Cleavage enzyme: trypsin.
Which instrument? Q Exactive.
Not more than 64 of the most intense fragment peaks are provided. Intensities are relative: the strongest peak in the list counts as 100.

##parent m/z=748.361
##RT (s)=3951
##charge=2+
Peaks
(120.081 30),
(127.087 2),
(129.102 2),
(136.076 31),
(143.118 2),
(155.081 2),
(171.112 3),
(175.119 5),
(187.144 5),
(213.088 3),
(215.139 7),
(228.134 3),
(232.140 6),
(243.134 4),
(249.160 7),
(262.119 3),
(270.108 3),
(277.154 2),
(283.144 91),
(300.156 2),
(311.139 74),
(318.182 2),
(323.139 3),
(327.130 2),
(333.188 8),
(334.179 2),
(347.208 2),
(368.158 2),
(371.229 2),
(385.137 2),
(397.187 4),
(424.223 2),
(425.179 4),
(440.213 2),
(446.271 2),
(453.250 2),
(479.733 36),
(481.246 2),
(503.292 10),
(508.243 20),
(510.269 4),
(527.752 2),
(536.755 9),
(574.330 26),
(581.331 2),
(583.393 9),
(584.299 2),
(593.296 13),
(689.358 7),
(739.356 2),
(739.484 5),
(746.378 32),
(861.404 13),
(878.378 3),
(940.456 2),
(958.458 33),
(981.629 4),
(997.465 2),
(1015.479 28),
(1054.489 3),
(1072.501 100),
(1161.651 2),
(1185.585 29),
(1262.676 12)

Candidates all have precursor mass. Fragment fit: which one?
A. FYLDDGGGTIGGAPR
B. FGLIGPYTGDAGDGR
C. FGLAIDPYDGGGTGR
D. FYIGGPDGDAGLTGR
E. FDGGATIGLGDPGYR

Answer: D
Matched b and y ion counts: 7 for A, 3 for B, 4 for C, 20 for D and 1 for E.

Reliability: 99%
Annotation:
y1: 175.12
y2: 232.14
y3: 333.19
y4: 446.27
y5: 503.29
y6: 574.33
y7: 689.36
y8: 746.38
y9: 861.40
y10: 958.46
y10²⁺: 479.73
y11: 1015.48
y11²⁺: 508.24
y12: 1072.50
y12²⁺: 536.76
y13: 1185.59
y13²⁺: 593.30
b2: 311.14
b3: 424.22
b4: 481.25
y10-H2O: 940.46
y11-H2O: 997.47
y12-H2O: 1054.49
y12-H2O²⁺: 527.75
a2: 283.14
a4: 453.25
precursor-H2O²⁺: 739.36
GP-CO internal: 127.09
IG-CO internal: 143.12
GP internal: 155.08
IG internal: 171.11
LT-CO internal: 187.14
PD internal: 213.09
LT internal: 215.14
IGG internal: 228.13
YI-CO internal: 249.16
GPD internal: 270.11
YI internal: 277.15
GGPD internal: 327.13
PDGD internal: 385.14
F immonium: 120.08
Y immonium: 136.08